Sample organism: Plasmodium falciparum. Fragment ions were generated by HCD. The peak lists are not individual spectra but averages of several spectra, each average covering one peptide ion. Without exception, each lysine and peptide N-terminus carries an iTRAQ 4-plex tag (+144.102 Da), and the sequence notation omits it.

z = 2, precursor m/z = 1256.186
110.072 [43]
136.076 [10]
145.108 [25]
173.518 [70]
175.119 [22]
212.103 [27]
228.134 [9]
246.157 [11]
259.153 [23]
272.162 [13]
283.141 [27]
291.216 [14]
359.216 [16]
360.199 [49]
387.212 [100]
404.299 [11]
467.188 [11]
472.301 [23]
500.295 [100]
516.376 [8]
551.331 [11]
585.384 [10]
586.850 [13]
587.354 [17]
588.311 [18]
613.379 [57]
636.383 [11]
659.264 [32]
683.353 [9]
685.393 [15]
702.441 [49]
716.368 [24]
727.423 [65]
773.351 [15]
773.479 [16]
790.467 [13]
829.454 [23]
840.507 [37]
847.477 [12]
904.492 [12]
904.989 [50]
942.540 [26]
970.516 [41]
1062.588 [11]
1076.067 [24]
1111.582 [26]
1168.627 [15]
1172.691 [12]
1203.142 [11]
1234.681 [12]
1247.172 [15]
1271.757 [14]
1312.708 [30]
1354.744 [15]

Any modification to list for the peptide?
No, nothing to report.

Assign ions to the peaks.
145.108 = cleaved tag, 175.119 = y1, 228.134 = internal-LN, 246.157 = y2, 259.153 = b1, 359.216 = a2, 360.199 = y3, 387.212 = b2, 472.301 = a3, 500.295 = b3, 585.384 = a4, 588.311 = y5, 613.379 = b4, 716.368 = y6, 727.423 = b5, 829.454 = y7, 840.507 = b6, 942.540 = y8, 1247.172 = precursor-H2O²⁺, 1354.744 = y12

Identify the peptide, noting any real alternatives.
NQILNLTTDNANILLQIDNAR
Estimated probability: 0.99